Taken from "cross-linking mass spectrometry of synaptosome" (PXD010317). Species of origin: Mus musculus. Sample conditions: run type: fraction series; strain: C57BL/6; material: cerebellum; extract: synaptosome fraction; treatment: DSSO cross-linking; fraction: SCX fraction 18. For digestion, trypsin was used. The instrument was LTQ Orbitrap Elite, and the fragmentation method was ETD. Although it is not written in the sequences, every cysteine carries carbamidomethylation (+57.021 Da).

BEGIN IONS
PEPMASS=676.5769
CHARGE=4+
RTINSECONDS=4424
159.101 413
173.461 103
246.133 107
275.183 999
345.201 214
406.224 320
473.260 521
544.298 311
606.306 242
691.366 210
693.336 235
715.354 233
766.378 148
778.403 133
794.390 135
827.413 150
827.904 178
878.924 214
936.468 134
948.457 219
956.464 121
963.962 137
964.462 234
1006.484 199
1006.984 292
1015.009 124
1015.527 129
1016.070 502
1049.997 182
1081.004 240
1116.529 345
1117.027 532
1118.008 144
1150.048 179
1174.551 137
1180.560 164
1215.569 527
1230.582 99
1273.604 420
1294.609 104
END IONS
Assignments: 159.101 -> z1 +R, 246.133 -> z2 +S, 345.201 -> z3 +V, 473.260 -> z4 +Q, 544.298 -> z5 +A, 691.366 -> z6 +F, 778.403 -> z7 +S, 936.468 -> z9 +SA, 715.354 -> z13^2+, 878.924 -> z16^2+ +EPT, 1006.484 -> z19^2+ +TGP, 1049.997 -> z20^2+ +S, 1150.048 -> z22^2+ +AE, 1215.569 -> z23^2+ +M, 275.183 -> c2 +TR, 406.224 -> c3 +M, 606.306 -> c5 +AE, 693.336 -> c6 +S, 794.390 -> c7 +T, 948.457 -> c9 +GP, 1174.551 -> c11 +EP, 827.413 -> c15^2+, 963.962 -> c18^2+ +DSA, 1081.004 -> c20^2+ +SF, 1116.529 -> c21^2+ +A, 1180.560 -> c22^2+ +Q, 1273.604 -> c24^2+ +VS, 964.462 -> c18^2+ 13C, 1006.984 -> z19^2+ 13C, 1117.027 -> c21^2+ 13C
Candidate: TRMAESTGPEPTQLHDSASFAQVSR 99%
PTMs: none | Monoisotopic mass: 2702.2718 Da | Share of listed intensity explained: 84% | Backbone bonds with an ion: 17 of 24 | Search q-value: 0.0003 | Observed mass: 2702.278 Da